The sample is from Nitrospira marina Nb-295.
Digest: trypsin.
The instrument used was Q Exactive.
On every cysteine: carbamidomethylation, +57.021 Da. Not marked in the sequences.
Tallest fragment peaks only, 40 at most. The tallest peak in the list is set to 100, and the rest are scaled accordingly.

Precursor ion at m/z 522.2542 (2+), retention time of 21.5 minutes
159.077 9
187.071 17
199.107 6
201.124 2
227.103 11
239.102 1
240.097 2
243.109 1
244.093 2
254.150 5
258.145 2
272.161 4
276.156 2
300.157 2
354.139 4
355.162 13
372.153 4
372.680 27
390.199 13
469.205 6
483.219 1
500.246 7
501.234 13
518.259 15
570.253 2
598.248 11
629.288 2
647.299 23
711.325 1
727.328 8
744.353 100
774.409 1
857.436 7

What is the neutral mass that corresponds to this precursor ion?
The value is 1042.494 Da, the product of (m/z − 1.00728) and 2.

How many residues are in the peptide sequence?
9 residues long.

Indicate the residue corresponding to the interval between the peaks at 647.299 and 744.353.
The gap comes to 97.054. The residue that fits is proline (P), residue mass 97.053.

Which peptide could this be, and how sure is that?
ADLPEQNEK
Assignment confidence: 99%

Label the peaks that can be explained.
159.077 → a2
187.071 → b2
199.107 → PE-CO internal
227.103 → PE internal
243.109 → QN internal
244.093 → NE internal
258.145 → y2-H2O
272.161 → a3
276.156 → y2
300.157 → b3
354.139 → EQN-H2O internal
355.162 → PEQ internal
372.153 → EQN internal
372.680 → y6++
390.199 → y3
469.205 → PEQN internal
500.246 → y4-H2O
501.234 → y4-NH3
518.259 → y4
598.248 → PEQNE internal
629.288 → y5-H2O
647.299 → y5
727.328 → y6-NH3
744.353 → y6
857.436 → y7

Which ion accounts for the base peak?
It is y6 at m/z 744.353: the last 6 residues (PEQNEK), charge 1+.

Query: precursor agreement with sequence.
Expected m/z 522.2538; deviation +0.7 ppm.